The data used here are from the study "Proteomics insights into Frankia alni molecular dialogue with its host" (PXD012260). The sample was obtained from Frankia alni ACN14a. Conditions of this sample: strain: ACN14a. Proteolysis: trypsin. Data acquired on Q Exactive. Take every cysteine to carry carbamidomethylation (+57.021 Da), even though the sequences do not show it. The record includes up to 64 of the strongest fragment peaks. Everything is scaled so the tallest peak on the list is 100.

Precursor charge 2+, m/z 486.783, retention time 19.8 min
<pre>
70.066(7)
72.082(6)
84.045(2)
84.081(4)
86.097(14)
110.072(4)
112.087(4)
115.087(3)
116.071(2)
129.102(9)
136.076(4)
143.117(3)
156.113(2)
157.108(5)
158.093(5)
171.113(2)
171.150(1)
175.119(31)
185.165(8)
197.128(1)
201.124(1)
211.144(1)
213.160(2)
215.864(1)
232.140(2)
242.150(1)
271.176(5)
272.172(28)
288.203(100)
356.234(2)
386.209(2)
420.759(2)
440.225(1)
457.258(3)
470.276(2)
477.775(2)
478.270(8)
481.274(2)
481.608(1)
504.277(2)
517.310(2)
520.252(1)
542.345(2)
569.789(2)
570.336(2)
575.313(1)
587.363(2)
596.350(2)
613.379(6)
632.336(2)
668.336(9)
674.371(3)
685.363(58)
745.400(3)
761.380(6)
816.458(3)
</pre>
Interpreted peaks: [(86.097, "L/I immonium"), (112.087, "R-NH3 immonium"), (157.108, "y1-H2O"), (158.093, "y1-NH3"), (175.119, "y1"), (271.176, "y2-NH3"), (288.203, "y2"), (440.225, "b5-NH3"), (477.775, "p-H2O^2"), (478.270, "p-NH3^2"), (542.345, "a6"), (570.336, "b6"), (668.336, "b7-NH3"), (685.363, "b7"), (816.458, "y8")]
Rank 1: RGTAAIDLR
Probability: 99%
Chemical formula: C40H73N15O13 | Explained intensity: 64% | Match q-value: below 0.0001 | Taxon: Frankia alni | Observed mass: 971.551 Da